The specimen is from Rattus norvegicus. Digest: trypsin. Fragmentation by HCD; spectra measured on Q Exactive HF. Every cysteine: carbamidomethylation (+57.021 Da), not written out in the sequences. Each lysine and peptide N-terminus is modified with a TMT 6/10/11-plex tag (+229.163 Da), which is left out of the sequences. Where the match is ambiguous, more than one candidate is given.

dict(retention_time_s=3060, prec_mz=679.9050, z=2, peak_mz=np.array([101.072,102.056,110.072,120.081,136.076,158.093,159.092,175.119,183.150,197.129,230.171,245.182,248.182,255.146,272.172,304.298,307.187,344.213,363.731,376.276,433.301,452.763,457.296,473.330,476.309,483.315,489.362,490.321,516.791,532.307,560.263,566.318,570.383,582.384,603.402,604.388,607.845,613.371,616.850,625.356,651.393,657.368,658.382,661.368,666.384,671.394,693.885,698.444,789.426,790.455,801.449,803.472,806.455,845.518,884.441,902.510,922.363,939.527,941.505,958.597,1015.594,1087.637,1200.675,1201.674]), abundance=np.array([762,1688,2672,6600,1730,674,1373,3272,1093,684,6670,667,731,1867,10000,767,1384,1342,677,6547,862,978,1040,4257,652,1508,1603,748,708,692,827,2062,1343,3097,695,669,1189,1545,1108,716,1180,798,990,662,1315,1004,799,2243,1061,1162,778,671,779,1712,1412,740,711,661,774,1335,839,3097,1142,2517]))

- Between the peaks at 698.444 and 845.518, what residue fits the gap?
  The gap amounts to 147.074; the matching residue is phenylalanine (F) at residue mass 147.068.

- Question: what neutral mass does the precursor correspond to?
  1357.795 Da, found by subtracting 1.00728 from the m/z and multiplying the difference by 2.

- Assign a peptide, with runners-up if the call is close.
  #1 NLLQFLEPR, probability 99%

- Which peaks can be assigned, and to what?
  - 175.12: y1
- 272.17: y2
- 661.37: y5
- 789.43: y6
- 902.51: y7
- 1015.59: y8
- 344.21: b1
- 457.30: b2
- 570.38: b3
- 698.44: b4
- 845.52: b5
- 958.60: b6
- 1087.64: b7
- 158.09: y1-NH3
- 255.15: y2-NH3
- 671.39: parent-NH3++
- 101.07: Q immonium
- 102.06: E immonium
- 120.08: F immonium
- 230.17: intact tag

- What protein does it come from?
  Hexosyltransferase (B3gnt9, A0ABK0L351), residues 234 to 242; it is shared, with other genes numbering 1.